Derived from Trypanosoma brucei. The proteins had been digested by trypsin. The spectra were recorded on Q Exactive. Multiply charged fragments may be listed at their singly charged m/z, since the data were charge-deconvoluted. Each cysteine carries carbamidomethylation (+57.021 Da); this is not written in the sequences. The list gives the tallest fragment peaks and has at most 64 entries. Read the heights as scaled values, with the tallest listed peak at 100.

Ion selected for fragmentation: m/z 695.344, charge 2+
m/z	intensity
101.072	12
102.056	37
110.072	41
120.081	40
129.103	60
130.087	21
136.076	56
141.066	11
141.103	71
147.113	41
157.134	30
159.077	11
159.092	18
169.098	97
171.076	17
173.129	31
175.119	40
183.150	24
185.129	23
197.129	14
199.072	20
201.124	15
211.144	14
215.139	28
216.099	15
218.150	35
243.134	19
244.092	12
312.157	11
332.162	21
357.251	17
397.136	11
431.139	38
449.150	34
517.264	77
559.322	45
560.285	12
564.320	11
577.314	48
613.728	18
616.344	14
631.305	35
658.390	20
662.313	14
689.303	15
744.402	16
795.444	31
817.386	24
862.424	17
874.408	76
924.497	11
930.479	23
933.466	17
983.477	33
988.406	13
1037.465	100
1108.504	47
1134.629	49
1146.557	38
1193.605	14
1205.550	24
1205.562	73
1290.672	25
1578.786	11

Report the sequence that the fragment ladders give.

Precursor at m/z 695.344 and 2+, hence neutral mass 1388.673 Da.

y-ion series, C-terminus onward, starting at 19.018 (water plus a proton):
y1 147.113: +128.095 = K
y2 218.150: +71.037 = A
y? 517.264: +299.114 = a gap that this step does not resolve
y? 631.305: +114.041 = N
y? 817.386: +186.081 = W
y? 874.408: +57.022 = G
y? 1037.465: +163.057 = Y
y? 1108.504: +71.039 = A
y? 1205.562: +97.058 = P
MH+ exceeds the last y ion by 184.12, corresponding to a mass that would fit A + L/I

Result: <184.12>PAYGWN<299.114>AK, incomplete where a mass is shown.

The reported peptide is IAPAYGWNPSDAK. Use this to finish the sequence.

IA accounts for the 184.12 gap (calc. 184.121).
PSD accounts for the 299.114 gap (calc. 299.112).
Total: 1388.672 Da calculated, 1388.673 Da from the precursor.

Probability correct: 0.99
Marked peaks: y_1-H2O = 129.103; y_1-NH3 = 130.087; Y immonium = 136.076; y_1 = 147.113; a_2 = 157.134; W immonium = 159.092; b_2 = 185.129; y_2-NH3 = 201.124; y_2 = 218.150; int PAY = 332.162; y_5 = 517.264; y_6 = 631.305; int PAYGWN = 689.303; y_7 = 817.386; y_8 = 874.408; y_9 = 1037.465; y_10 = 1108.504; y_11 = 1205.562